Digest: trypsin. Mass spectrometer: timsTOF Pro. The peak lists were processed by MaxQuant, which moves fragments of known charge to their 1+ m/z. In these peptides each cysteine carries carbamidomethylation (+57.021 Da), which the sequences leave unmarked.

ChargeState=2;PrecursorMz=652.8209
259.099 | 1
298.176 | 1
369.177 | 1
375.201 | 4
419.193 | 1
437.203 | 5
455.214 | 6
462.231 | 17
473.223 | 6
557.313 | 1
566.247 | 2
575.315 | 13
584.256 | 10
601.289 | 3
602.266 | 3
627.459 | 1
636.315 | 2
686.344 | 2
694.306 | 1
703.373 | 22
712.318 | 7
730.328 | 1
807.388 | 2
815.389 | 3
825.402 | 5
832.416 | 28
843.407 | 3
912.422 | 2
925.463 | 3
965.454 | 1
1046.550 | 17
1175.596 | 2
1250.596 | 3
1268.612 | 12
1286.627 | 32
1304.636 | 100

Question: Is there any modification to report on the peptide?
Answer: Yes, this peptide has hydroxyisobutyrylation on K3.

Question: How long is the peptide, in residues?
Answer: 10 residues in total.

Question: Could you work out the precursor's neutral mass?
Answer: The neutral mass is 1303.627 Da, from (m/z − 1.00728) × 2.

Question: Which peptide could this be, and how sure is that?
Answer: EEK(+86.04)EQLSAER (confidence 90%)

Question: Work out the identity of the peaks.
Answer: y3 = 375.201, b3-18 = 455.214, y4 = 462.231, b3 = 473.223, y5-18 = 557.313, y5 = 575.315, b4-18 = 584.256, b4 = 602.266, y6-17 = 686.344, y6 = 703.373, b5-18 = 712.318, b5 = 730.328, y7-17 = 815.389, b6-18 = 825.402, y7 = 832.416, b6 = 843.407, b7-18 = 912.422, y8 = 1046.550, y9 = 1175.596, parent = 1304.636

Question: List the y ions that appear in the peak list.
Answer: y3, y4, y5, y6, y7, y8 and y9.

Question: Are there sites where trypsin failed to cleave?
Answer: No missed cleavages.

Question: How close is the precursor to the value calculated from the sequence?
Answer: Calculation gives m/z 652.8201, hence an error of +1.3 ppm.

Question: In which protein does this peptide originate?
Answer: Structural maintenance of chromosomes protein 3 (Smc3, Q9CW03), residues 286 to 295.